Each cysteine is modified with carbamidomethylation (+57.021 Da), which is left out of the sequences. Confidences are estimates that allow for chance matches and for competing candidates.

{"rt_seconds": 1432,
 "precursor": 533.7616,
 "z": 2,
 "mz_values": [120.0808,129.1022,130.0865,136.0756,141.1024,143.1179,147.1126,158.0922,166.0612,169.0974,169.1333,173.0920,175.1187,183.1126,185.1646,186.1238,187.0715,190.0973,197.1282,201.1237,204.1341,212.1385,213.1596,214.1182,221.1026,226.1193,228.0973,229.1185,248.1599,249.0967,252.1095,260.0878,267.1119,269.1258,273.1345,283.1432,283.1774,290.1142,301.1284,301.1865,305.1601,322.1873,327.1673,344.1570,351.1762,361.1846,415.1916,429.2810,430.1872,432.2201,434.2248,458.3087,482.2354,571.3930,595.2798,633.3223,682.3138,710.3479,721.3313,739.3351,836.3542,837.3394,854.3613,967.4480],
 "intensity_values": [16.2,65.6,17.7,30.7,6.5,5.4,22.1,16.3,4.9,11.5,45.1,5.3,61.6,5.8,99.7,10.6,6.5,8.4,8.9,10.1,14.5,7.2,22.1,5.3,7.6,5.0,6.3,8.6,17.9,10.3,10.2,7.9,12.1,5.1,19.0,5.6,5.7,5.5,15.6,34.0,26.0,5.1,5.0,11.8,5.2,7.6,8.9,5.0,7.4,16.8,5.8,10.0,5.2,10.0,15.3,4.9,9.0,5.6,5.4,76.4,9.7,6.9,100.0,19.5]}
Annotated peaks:
ion	m/z
Y immonium	136.0756
y1-17	158.0922
y1	175.1187
a2	185.1646
int GE	187.0715
int LD-28	201.1237
b2	213.1596
int LD	229.1185
int DGS	260.0878
y3-17	344.1570
y3	361.1846
y4-17	415.1916
y4	432.2201
y5	595.2798
y6	682.3138
y7-18	721.3313
y7	739.3351
y8-18	836.3542
y8-17	837.3394
y8	854.3613
y9	967.4480
Best hit: VLDGSYAGER
ID confidence: high
Could also be: none close
Modified residues: none | Theoretical neutral mass: 1065.5091 Da | Mass error: -0.4 ppm | Matched intensity: 52% | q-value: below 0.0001 | Protein's organism: Proteus mirabilis

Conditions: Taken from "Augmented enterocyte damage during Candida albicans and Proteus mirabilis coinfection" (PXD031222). Species in the dataset: Candida albicans and Proteus mirabilis HI4320. Experimental condition: strain: HI4320; medium: KBM cell culture medium; treatment: none (unconditioned medium); time: 5 h. The protein sample was treated with trypsin for digestion. Acquisition instrument: Q Exactive HF.